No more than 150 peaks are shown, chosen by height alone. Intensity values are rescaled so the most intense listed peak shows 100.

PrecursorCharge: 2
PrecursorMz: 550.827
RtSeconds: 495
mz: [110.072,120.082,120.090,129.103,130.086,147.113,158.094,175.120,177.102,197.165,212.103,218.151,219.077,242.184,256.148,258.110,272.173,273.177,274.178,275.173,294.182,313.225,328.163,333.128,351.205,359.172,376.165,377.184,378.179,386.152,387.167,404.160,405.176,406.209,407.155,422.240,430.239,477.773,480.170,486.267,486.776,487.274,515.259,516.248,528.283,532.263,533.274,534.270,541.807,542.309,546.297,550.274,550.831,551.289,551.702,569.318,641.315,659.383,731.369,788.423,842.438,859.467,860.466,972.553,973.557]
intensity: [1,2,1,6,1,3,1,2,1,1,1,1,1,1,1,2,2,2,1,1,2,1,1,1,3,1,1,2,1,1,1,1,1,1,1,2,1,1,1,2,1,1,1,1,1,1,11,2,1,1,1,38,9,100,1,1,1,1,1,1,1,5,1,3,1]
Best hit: KLAELENRK, 99%
Molecular formula: C47H85N15O15
Monoisotopic mass: 1099.6350 Da
Explained intensity: 12%
Backbone bonds with an ion: 6 of 8
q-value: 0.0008
Protein match: A-type ATP synthase subunit I (atpI, Q6LYF2)
Neutral mass: 1099.639 Da
Stretches of unproven order: E6-R8
Fragment ions: [(129.103, "y1-H2O"), (130.086, "y1-NH3"), (147.113, "y1"), (242.184, "b2"), (313.225, "b3"), (430.239, "y7++"), (477.773, "b8++"), (486.776, "y8++"), (487.274, "y8++ M+1"), (528.283, "y4-H2O"), (542.309, "p-NH3++"), (546.297, "y4"), (659.383, "y5"), (788.423, "y6"), (842.438, "y7-NH3"), (859.467, "y7"), (860.466, "y7 M+1"), (972.553, "y8"), (973.557, "y8 M+1")]

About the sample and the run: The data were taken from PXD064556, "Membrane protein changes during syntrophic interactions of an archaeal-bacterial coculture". The study covers Nitratidesulfovibrio vulgaris str. Hildenborough and Methanococcus maripaludis S2. Conditions of this sample: material: whole cells; medium: CCMA medium, anaerobic, 37 °C; time: stationary phase. Digestion: trypsin. The peptide ions were fragmented by HCD; the mass spectrometer was Orbitrap Exploris 480.